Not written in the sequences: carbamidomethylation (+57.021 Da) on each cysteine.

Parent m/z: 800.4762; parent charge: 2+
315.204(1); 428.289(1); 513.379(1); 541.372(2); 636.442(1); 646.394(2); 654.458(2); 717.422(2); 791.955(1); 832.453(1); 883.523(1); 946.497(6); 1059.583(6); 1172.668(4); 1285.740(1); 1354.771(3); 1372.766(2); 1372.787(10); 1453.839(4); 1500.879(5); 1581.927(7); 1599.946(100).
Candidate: VKSIIINDASGKQVK (99%)
Mods: none
Elemental formula: C70H126N20O22
Theoretical neutral mass: 1598.9356 Da
Precursor error: +1.4 ppm
Matched intensity: 95%
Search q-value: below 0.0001
Ions assigned:
1599.946,precursor
1372.787,y13
1059.583,y10
946.497,y9
1500.879,y14
1172.668,y11
1453.839,b14
1354.771,b13
654.458,b6
541.372,b5
717.422,y7
646.394,y6
1285.740,y12
883.523,b8
791.955,precursor-NH3 2+
315.204,b3
428.289,b4
832.453,y8
513.379,a5
636.442,b6-H2O

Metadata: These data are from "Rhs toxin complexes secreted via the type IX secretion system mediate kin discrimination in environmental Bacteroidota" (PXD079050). The sample derives from Chryseobacterium nematophagum. Conditions of this sample: material: culture supernatant (secreted proteins); genotype: wild type; time: overnight culture; extract: TCA precipitation. Cleaved with trypsin. Note that the instrument was timsTOF HT.